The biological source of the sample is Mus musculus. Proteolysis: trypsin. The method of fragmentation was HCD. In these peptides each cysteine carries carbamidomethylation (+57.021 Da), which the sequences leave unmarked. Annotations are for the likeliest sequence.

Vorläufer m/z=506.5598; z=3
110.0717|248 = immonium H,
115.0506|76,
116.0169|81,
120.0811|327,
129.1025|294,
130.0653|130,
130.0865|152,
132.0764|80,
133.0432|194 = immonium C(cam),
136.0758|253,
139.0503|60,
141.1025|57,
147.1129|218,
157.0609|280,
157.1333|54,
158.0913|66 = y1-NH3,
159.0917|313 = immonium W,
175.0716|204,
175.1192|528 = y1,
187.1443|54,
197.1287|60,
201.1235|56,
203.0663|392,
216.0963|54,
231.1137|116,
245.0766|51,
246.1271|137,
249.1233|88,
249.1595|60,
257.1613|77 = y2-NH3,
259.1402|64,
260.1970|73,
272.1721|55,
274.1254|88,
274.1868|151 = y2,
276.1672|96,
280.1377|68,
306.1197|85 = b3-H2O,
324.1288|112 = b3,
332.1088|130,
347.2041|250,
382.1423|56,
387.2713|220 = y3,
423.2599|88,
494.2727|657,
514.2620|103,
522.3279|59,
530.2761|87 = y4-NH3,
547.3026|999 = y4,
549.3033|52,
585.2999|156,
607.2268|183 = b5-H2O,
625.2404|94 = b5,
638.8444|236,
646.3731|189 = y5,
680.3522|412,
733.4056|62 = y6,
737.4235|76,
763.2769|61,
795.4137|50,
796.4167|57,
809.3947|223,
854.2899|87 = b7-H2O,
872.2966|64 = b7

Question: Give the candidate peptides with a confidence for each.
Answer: EGHWDCSVCLVR
Posterior probability: 0.99
Further peaks fit a co-eluting peptide: SDEWFATR (2+, m/z 506.23): b2 203.07; y2 276.17; b3 332.11; y3 347.20; y4 494.27; y5 680.35; y6 809.39